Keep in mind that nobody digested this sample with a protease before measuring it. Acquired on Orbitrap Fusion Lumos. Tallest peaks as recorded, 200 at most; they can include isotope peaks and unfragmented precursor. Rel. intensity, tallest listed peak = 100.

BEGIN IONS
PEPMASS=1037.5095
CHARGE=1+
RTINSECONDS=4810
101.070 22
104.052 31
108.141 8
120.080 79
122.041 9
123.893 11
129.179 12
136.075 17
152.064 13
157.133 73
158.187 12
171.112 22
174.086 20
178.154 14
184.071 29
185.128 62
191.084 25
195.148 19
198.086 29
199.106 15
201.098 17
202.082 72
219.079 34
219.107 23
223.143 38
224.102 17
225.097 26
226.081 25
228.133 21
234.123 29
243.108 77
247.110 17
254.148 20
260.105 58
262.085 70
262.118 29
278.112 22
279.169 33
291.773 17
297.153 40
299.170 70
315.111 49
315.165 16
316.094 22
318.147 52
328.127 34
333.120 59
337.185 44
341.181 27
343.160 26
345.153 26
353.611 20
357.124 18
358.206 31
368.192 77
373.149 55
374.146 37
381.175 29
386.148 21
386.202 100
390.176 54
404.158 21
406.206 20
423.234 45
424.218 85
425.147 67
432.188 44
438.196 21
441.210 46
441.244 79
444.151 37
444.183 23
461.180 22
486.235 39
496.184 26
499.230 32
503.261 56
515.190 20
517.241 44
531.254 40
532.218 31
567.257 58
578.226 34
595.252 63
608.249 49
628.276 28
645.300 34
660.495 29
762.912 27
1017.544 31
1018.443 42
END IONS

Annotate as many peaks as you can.
| m/z | ion |
|---|---|
| 279.17 | y2 |
| 185.13 | b2 |
| 299.17 | b3 |
| 386.20 | b4 |
| 517.24 | b5 |
| 645.30 | b6 |
| 503.26 | y4-H2O |
| 368.19 | b4-H2O |
| 499.23 | b5-H2O |
| 628.28 | b6-NH3 |
| 157.13 | a2 |
| 358.21 | a4 |
| 297.15 | internal LNS-H2O |
| 315.11 | internal NSM-H2O |
| 315.17 | internal LNS |
| 333.12 | internal NSM |
| 374.15 | internal MQN |
| 390.18 | internal QNF |
| 461.18 | internal NSMQ |
| 101.07 | Imm-Q |
| 104.05 | Imm-M |
| 120.08 | Imm-F |

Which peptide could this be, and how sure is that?
ALNSMQNFL, probability 0.99

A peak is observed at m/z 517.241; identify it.
The peak at m/z 517.241 is assigned to b5, which represents the first 5 residues (ALNSM), charge 1+.

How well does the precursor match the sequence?
theoretical_mz=1037.5084; error=+1.0 ppm.